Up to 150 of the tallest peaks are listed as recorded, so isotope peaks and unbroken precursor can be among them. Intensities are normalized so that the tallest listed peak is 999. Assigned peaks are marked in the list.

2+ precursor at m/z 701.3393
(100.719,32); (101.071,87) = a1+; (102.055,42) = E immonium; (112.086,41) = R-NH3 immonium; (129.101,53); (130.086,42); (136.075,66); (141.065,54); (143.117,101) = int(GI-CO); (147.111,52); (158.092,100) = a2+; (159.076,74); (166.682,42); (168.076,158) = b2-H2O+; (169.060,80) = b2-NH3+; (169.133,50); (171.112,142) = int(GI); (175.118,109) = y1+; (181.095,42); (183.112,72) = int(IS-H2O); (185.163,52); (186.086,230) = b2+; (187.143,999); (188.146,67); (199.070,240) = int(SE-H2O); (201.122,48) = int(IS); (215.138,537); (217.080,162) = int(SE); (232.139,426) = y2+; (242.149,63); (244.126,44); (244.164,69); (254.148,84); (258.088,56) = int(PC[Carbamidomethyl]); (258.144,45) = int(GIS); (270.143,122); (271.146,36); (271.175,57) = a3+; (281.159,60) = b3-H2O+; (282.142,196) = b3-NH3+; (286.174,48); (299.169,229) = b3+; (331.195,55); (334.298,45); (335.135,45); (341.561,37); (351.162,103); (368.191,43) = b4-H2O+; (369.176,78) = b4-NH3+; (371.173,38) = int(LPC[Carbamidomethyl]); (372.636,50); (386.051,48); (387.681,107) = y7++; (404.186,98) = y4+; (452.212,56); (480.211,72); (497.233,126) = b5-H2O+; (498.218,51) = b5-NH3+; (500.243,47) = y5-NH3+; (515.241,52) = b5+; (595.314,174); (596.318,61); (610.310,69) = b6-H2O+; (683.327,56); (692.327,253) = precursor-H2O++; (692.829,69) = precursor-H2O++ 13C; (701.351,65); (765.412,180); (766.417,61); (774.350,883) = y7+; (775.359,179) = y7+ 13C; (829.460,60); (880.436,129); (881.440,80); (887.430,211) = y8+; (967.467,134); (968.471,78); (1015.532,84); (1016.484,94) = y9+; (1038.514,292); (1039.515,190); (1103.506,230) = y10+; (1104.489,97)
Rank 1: QGISELPC[Carbamidomethyl]IGDGR
Chance of being right: 0.99
Precursor error: -5.5 ppm; Cleavages seen: 8 of 12; Protein match: Dihydroxy-acid dehydratase (DASC09_054400, A0AAV5QU43); Protein positions: 538-550

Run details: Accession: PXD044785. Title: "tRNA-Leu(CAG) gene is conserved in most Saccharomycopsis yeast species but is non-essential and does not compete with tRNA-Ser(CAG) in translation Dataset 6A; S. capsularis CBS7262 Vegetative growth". Sample source (organism): Saccharomycopsis capsularis. The study asks whether the conserved tRNA-Leu(CAG) gene in Saccharomycopsis yeasts causes CUG codons to be translated as leucine, particularly during sporulation. This dataset profiles the proteome of vegetatively grown S. capsularis CBS7262. One sample was analysed as a fractionated digest and as a whole cell lysate, to check CUG codon translation by mass spectrometry. Recorded for this sample: strain: CBS7262; material: cells; time: vegetative growth, 3 days; medium: YPD agar. Protein cleavage by trypsin. The mass spectrometer used was Q Exactive, with HCD as the fragmentation method.